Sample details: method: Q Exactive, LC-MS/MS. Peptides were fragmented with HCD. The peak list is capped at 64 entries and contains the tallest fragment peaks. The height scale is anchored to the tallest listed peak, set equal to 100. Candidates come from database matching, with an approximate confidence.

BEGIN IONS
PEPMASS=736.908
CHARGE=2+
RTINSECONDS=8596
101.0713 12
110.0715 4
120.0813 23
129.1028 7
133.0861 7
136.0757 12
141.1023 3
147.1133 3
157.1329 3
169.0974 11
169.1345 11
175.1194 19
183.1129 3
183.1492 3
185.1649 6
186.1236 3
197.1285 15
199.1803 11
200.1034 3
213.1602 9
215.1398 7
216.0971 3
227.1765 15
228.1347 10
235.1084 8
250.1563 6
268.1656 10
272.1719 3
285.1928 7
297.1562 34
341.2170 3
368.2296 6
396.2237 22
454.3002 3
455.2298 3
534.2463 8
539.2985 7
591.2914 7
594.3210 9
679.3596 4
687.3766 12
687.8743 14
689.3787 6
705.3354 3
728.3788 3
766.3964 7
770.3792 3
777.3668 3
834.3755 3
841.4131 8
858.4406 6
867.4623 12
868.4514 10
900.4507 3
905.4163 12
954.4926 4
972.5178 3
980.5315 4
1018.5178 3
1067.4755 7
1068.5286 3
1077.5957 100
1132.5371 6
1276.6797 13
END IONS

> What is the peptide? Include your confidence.
1. VPAQPITTTFLER	secure

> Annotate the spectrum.
175.1194: y1
766.3964: y6
867.4623: y7
980.5315: y8
1077.5957: y9
539.2985: y9²⁺
1276.6797: y11
687.3766: y12²⁺
197.1285: b2
268.1656: b3
396.2237: b4
594.3210: y10-H2O²⁺
250.1563: b3-H2O
169.1345: a2
368.2296: a4
141.1023: int. PA-CO
169.0974: int. PA
200.1034: int. AQ
215.1398: int. IT
297.1562: int. PAQ
101.0713: imm Q
120.0813: imm F
687.8743: y12²⁺ 13C

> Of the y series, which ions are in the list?
y1, y6, y7, y8, y9, y11 and y12.

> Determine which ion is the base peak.
That peak, m/z 1077.5957, is y9: the last 9 residues (PITTTFLER), charge 1+.

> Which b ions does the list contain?
b2, b3 and b4.